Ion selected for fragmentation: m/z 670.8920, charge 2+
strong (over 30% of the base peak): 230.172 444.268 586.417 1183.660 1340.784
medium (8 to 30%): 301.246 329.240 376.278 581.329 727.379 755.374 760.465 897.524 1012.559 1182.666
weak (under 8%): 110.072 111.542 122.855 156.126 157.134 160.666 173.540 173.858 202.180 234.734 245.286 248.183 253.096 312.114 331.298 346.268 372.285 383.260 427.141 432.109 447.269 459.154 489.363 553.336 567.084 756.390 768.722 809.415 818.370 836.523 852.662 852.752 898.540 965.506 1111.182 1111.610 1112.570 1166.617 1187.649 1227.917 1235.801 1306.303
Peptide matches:
  (tmt)-VDHC(pam)PIK(tmt) (0.99)
Mods: a TMT 6/10/11-plex tag on the N-terminus, propionamide on C4 and a TMT 6/10/11-plex tag on K7
Monoisotopic mass: 1339.7688 Da
Mass error: +0.5 ppm
Explained intensity: 73%
Bond coverage: 6 of 6
Organism: Mus musculus
Order not shown by the fragments: none
Labelled peaks: 376.28 -> y1, 489.36 -> y2, 586.42 -> y3, 760.47 -> y4, 897.52 -> y5, 1012.56 -> y6, 329.24 -> b1, 444.27 -> b2, 581.33 -> b3, 755.37 -> b4, 965.51 -> b6, 301.25 -> a1, 553.34 -> a3, 727.38 -> a4, 1340.78 -> prec, 253.10 -> internal DH, 312.11 -> internal HC(pam), 427.14 -> internal DHC(pam), 110.07 -> Imm-H, 230.17 -> intact tag

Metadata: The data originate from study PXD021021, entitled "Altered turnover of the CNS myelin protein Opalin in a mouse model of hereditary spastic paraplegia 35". organism=Mus musculus. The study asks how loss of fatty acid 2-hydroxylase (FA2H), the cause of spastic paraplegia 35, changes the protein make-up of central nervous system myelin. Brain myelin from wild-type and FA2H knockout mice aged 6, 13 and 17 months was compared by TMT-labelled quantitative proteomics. Sample details: material: brain myelin; mixed conditions: wild type and FA2H knockout at 6, 13 and 17 months. Protease used: trypsin. Data were collected on LTQ Orbitrap Velos. Fragments with a clear isotope pattern were recalculated as singly charged ions.